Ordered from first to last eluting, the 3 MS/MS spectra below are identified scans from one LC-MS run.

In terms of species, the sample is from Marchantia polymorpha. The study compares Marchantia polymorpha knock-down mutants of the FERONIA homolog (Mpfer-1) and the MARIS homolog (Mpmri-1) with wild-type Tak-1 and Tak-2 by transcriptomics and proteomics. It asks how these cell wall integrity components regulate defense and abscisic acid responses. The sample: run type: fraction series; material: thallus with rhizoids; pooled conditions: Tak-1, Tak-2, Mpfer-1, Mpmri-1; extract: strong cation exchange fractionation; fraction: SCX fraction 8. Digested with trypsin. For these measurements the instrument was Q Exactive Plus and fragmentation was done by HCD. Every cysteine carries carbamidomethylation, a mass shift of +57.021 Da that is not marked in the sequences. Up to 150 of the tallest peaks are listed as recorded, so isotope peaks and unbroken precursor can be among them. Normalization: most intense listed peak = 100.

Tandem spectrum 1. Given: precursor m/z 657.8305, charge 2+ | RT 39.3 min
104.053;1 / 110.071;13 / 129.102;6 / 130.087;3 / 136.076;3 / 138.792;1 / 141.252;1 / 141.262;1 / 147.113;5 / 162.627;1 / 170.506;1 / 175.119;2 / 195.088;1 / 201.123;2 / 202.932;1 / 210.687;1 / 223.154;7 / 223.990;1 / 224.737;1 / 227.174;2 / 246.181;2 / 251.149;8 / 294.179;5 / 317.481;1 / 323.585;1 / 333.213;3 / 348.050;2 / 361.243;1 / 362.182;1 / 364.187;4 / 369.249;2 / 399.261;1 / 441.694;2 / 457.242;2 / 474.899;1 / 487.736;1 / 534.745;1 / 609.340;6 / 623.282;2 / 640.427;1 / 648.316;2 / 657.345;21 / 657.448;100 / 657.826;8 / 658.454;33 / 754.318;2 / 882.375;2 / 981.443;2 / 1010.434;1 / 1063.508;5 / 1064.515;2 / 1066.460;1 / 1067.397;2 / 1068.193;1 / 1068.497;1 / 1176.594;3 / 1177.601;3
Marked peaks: 147.113 -> y(1), 246.181 -> y(2), 333.213 -> y(3), 1063.508 -> y(9), 1176.594 -> y(10), 251.149 -> b(2), 623.282 -> b(5), 754.318 -> b(6), 882.375 -> b(7), 441.694 -> b(7)++, 981.443 -> b(8), 534.745 -> b(9)++, 129.102 -> y(1)-H2O, 130.087 -> y(1)-NH3, 362.182 -> b(3)-H2O, 223.154 -> a(2), 648.316 -> prec-H2O++, 104.053 -> immonium M, 110.071 -> immonium H, 1064.515 -> y(9) iso1, 1177.601 -> y(10) iso1
Best hit: HLEENMQVSVK at M+1
Confidence in the match: very high, 99%
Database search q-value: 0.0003

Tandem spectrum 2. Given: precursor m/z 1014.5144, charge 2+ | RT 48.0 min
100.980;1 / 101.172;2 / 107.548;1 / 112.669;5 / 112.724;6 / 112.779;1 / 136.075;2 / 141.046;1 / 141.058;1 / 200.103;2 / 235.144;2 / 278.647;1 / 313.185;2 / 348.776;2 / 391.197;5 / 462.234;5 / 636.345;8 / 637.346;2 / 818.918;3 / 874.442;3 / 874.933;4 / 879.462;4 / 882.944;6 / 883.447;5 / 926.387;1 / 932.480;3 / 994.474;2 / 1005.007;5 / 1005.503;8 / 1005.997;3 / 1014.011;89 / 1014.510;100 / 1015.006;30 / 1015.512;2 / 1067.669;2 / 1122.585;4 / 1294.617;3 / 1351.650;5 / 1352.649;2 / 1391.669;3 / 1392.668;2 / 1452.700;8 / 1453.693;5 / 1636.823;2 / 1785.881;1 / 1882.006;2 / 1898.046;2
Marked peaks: 636.345 -> y(5), 879.462 -> y(7), 1122.585 -> y(9), 1294.617 -> y(11), 1351.650 -> y(12), 1452.700 -> y(13), 1636.823 -> y(15), 818.918 -> y(15)++, 882.944 -> y(16)++, 932.480 -> y(17)++, 391.197 -> b(3), 462.234 -> b(4), 1391.669 -> b(13), 874.442 -> y(16)-NH3++, 235.144 -> a(2), 1005.007 -> prec-H2O++, 1005.503 -> prec-NH3++, 1014.011 -> prec++, 200.103 -> int QA, 313.185 -> int QAL, 136.075 -> immonium Y, 637.346 -> y(5) iso1, 883.447 -> y(16)++ iso1, 1005.997 -> prec-NH3++ iso1, 1014.510 -> prec++ iso1, 1015.006 -> prec++ iso2, 1015.512 -> prec++ iso3, 1352.649 -> y(12) iso1, 1392.668 -> b(13) iso1, 1453.693 -> y(13) iso1
Best hit: YVQALTGGDKDKDALYNR at M+1
Confidence in the match: very high, 99%
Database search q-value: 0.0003

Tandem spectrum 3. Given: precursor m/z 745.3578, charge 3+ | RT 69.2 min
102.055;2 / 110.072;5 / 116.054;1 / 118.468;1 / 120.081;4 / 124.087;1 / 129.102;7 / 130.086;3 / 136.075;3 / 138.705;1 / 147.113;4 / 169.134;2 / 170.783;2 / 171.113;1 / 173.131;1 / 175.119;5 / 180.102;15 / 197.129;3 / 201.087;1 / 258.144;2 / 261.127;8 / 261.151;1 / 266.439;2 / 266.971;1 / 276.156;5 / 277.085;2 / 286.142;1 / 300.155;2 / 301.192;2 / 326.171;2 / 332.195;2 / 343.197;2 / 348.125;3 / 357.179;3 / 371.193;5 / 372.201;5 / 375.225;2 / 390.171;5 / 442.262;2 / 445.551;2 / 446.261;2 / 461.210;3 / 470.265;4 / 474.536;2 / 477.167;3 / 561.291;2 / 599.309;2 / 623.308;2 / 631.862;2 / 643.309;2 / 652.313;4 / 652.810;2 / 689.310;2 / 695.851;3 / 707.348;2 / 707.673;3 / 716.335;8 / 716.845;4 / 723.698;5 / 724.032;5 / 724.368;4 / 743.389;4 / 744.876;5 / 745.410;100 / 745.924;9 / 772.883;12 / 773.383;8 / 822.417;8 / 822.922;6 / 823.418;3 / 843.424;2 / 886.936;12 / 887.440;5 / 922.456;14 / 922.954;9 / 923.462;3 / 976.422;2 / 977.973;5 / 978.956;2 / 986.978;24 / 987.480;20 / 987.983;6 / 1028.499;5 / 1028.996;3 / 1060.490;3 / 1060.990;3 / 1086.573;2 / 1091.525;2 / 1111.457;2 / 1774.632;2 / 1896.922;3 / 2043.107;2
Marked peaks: 175.119 -> y(1), 743.389 -> y(7), 652.313 -> y(12)++, 716.335 -> y(13)++, 772.883 -> y(14)++, 822.417 -> y(15)++, 886.936 -> y(16)++, 922.456 -> y(17)++, 986.978 -> y(18)++, 1060.490 -> y(19)++, 261.127 -> b(2), 390.171 -> b(3), 461.210 -> b(4), 689.310 -> b(6), 643.309 -> y(12)-H2O++, 977.973 -> y(18)-H2O++, 1028.499 -> y(19)-CH4SO++, 197.129 -> b(2)-CH4SO, 326.171 -> b(3)-CH4SO, 1896.922 -> b(17)-H2O, 723.698 -> prec-CH4SO+++, 201.087 -> int EA, 277.085 -> int M[+15.9949]E, 286.142 -> int IDG, 300.155 -> int AEV, 477.167 -> int M[+15.9949]EAE, 102.055 -> immonium E, 652.810 -> y(12)++ iso1, 724.032 -> prec-CH4SO+++ iso1, 724.368 -> prec-CH4SO+++ iso2, 773.383 -> y(14)++ iso1, 822.922 -> y(15)++ iso1, 823.418 -> y(15)++ iso2, 887.440 -> y(16)++ iso1, 922.954 -> y(17)++ iso1, 923.462 -> y(17)++ iso2, 987.480 -> y(18)++ iso1, 987.983 -> y(18)++ iso2, 1028.996 -> y(19)-CH4SO++ iso1, 1060.990 -> y(19)++ iso1
Best hit: IM[+15.9949]EAEVIQMSNIDGNRPGSR at M+1
Confidence in the match: high, 90%
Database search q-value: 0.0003